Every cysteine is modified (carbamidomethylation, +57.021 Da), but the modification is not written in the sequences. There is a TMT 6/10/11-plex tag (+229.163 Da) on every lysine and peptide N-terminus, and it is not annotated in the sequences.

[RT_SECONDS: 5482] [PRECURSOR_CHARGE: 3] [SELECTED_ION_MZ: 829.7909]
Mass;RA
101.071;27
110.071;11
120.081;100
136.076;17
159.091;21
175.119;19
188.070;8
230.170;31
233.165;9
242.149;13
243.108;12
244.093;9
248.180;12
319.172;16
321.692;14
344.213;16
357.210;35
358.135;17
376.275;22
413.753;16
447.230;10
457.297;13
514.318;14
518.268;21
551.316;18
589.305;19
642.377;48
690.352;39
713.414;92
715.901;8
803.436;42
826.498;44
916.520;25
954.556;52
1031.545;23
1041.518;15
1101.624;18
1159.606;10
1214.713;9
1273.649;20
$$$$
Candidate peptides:
* NLGQALQFLNQDILTAAQGSR (prob. 0.99)
Error: +2.6 ppm | Explained intensity: 82% | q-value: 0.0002 | Organism: Oreochromis niloticus | Stretches of unproven order: G19-S20
Identified fragments: 120.081 (imm. F) | 713.414 (b5) | 954.556 (b7) | 642.377 (b4) | 826.498 (b6) | 803.436 (y8) | 690.352 (y7) | 357.210 (LTAA internal) | 230.170 (tag ion) | 101.071 (imm. Q) | 916.520 (y9) | 1031.545 (y10) | 518.268 (y5) | 1273.649 (y12) | 589.305 (y6) | 175.119 (y1) | 1101.624 (b8) | 358.135 (NQD internal) | 344.213 (b1) | 319.172 (y3) | 514.318 (b3) | 242.149 (LQ internal) | 457.297 (b2) | 243.108 (NQ internal) | 447.230 (y4) | 1159.606 (y11) | 244.093 (QD internal) | 1214.713 (b9)

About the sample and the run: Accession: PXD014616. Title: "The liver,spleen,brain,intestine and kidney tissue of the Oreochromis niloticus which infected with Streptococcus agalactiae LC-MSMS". The specimen is from Oreochromis niloticus niloticus. Recorded for this sample: fraction: 10. Cleaved with trypsin. Fragmentation was carried out by HCD, with Q Exactive as the instrument.